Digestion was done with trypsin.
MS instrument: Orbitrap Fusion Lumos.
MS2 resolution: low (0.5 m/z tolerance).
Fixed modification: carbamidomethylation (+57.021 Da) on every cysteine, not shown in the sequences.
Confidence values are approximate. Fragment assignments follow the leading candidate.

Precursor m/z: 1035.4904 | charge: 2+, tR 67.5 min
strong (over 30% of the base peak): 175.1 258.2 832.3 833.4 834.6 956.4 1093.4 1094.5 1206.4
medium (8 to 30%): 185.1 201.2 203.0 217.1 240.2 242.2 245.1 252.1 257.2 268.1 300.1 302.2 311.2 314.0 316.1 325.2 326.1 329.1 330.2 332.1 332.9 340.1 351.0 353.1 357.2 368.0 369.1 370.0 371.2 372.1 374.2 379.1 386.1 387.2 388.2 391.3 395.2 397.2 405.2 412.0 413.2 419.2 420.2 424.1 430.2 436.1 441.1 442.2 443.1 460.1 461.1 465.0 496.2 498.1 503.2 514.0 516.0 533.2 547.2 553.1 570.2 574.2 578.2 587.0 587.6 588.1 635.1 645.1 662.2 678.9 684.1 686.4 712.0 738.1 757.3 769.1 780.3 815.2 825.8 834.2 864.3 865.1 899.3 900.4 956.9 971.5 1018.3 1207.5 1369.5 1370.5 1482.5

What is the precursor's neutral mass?
The m/z less the proton mass (1.00728), all multiplied by 2, is 2068.966 Da.

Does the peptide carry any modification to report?
None.

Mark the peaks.
y1 or a2 (175.1), b2-H2O (185.1), b2 (203.0), b3-H2O (314.0), b3 (332.1), y4 (420.2), b4 (460.1), b4 M+1 (461.1), y11(2+) (547.2), b5-H2O (570.2), y6 (578.2), b7 (864.3), b7 M+1 (865.1), y9 (899.3), y10 (956.4), y11 (1093.4), y11 M+1 (1094.5), y12 (1206.4), y12 M+1 (1207.5), y13 (1369.5)

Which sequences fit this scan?
MAEQQLYIHGGYTSATSGR
P(correct): 99%